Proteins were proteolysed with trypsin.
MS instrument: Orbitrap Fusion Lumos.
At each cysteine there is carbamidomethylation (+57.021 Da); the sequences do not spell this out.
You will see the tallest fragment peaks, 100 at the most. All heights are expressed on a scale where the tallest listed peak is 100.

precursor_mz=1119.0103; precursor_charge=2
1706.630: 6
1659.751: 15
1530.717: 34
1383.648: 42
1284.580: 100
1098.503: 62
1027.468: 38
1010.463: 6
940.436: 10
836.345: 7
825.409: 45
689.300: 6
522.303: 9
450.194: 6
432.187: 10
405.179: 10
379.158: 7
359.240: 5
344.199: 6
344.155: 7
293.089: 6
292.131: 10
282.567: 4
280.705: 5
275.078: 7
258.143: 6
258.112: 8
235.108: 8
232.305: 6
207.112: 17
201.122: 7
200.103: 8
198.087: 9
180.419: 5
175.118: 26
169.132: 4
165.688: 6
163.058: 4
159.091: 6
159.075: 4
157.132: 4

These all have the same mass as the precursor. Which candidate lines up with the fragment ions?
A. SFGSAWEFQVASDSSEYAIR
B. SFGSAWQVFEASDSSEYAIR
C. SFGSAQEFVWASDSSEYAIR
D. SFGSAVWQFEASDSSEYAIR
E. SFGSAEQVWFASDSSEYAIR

C = SFGSAQEFVWASDSSEYAIR. The b and y ions that match come to 11 for A, 12 for B, 15 for C, 12 for D and 12 for E.

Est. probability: 0.99
What each peak is: 159.075: int SA; 159.091: imm W; 175.118: y1+; 200.103: int AQ; 207.112: a2+; 235.108: b2+; 292.131: b3+; 344.155: int GSAQ; 359.240: y3+; 379.158: b4+; 405.179: int QEF; 432.187: b5-H2O+; 450.194: b5+; 522.303: y4+; 825.409: y7+; 836.345: b8-H2O+; 940.436: y8+; 1027.468: y9+; 1098.503: y10+; 1284.580: y11+; 1383.648: y12+; 1530.717: y13+; 1659.751: y14+